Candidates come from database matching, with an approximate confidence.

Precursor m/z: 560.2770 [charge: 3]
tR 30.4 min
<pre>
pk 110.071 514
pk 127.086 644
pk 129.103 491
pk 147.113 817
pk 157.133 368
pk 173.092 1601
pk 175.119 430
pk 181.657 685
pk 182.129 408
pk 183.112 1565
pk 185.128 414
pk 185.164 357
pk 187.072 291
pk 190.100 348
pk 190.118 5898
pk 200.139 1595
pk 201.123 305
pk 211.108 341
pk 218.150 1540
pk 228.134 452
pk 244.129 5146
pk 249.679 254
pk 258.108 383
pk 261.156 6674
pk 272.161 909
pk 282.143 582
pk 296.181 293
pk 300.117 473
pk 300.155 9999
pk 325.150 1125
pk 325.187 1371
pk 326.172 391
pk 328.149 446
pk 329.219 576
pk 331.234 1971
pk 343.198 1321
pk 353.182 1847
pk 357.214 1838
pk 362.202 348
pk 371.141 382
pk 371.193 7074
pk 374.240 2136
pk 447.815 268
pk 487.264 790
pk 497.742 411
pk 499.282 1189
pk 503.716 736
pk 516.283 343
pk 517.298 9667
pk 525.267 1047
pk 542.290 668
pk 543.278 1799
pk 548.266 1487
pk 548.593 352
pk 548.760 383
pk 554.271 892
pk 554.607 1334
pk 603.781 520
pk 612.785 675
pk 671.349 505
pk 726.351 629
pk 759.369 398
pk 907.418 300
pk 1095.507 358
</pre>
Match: QVNLETGEHTAHSQK (prob. 0.99)
Explained intensity: 16%; Bond coverage: 7 of 14; Protein match: Probable conserved membrane protein (Rv0347, O06298); Measured neutral mass: 1677.809 Da
Marked peaks: {"173.092": "y(3)-NH3^2", "200.139": "a(2)", "548.266": "y(10)^2", "554.607": "precursor-NH3^3", "325.150": "b(3)-NH3", "554.271": "precursor-H2O^3", "147.113": "y(1)", "612.785": "y(11)^2", "726.351": "y(13)^2", "603.781": "y(11)-H2O^2", "110.071": "Imm-H", "671.349": "y(6)", "129.103": "y(1)-H2O", "228.134": "b(2)", "497.742": "y(9)^2", "1095.507": "y(10)", "362.202": "y(3)", "211.108": "b(2)-NH3"}

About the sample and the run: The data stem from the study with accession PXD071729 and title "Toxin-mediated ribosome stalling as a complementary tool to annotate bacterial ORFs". The analysed material came from Mycobacterium tuberculosis H37Rv. Protease: trypsin. The mass spectrometer was Orbitrap Eclipse.